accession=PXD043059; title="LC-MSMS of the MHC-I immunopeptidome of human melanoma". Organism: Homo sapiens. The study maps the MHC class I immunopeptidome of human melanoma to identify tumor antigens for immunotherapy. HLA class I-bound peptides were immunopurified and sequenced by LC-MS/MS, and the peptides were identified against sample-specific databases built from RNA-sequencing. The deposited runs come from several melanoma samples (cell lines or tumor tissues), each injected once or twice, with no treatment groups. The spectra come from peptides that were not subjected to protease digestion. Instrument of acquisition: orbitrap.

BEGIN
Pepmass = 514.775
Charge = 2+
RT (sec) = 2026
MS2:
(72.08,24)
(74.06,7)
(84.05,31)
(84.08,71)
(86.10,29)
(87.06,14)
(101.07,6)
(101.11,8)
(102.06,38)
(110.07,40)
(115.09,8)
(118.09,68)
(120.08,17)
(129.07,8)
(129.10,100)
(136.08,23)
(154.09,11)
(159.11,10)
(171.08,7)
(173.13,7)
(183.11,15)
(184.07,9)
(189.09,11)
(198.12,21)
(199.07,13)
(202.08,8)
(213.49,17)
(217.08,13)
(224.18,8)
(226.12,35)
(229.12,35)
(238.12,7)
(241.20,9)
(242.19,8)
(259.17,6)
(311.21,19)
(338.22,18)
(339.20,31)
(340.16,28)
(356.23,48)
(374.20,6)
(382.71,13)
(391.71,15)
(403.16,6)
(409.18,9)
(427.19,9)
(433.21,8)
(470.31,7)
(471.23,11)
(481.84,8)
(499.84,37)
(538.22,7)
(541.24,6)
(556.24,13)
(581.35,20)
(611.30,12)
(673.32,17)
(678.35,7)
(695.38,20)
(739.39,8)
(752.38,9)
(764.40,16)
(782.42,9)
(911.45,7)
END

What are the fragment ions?
ion	m/z
y1 +V	118.09
y6	673.32
b2 +KL	242.19
b3 +N	356.23
b5 +PQ	581.35
b6 +N	695.38
b7 +S	782.42
b7^2	391.71
b8 +E	911.45
y2-H2O	229.12
b2-H2O	224.18
b3-H2O	338.22
b3-NH3	339.20
b6-NH3	678.35
b7-H2O	764.40
b7-H2O^2	382.71
a1	101.11
int(NPQ)	340.16
int(PQNS)	427.19
int(PQNSE)	556.24
imm(V)	72.08
imm(E-H2O)	84.05
imm(K-NH3)	84.08
imm(L/I)	86.10
imm(N)	87.06
imm(Q)	101.07
imm(E)	102.06

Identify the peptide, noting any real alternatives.
#1 KLNPQNSEV 99%

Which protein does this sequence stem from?
Mitochondrial intermediate peptidase (MIPEP, Q99797), residues 345 to 353.